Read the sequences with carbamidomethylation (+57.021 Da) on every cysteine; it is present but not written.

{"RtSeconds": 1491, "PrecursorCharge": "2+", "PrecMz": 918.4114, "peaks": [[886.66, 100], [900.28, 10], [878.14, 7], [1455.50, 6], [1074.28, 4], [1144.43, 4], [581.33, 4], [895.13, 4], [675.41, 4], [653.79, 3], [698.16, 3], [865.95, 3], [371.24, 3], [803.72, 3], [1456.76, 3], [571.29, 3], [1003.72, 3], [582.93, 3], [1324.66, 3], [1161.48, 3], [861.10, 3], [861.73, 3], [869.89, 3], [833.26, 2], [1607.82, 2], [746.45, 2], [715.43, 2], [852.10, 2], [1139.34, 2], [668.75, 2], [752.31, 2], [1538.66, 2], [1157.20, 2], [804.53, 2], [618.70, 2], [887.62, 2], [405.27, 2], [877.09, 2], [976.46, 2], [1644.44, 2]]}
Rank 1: NQALRDSSMSAYMM(ox)SK
Reliability: medium
Could also be: NQALRDSSMSAYM(ox)MSK [very low]
Protein match: Heat shock protein 83 (Tb10.26.1080, Q389P1)
Protein positions: 591-606
Measured neutral mass: 1834.808 Da
Fragment ions (first sequence): b13 = 1455.50, b11-NH3 = 1144.43, b11^2+ = 581.33, y5 = 675.41, b6 = 698.16, b12 = 1324.66, b11 = 1161.48, y7 = 833.26, y6 = 746.45

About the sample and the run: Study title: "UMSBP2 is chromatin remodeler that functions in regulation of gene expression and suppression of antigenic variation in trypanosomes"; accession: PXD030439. Sample species: Trypanosoma brucei. The sample: material: cell lysate; treatment: affinity pull-down with TbUMSBP2 bait; extract: high-salt eluate, SDS-PAGE gel band, tryptic digest. Enzyme used for proteolysis: trypsin. Mass spectrometer: LTQ Orbitrap. Fragmentation method: CID. Fragment masses are of low resolution, good to about 0.5 m/z.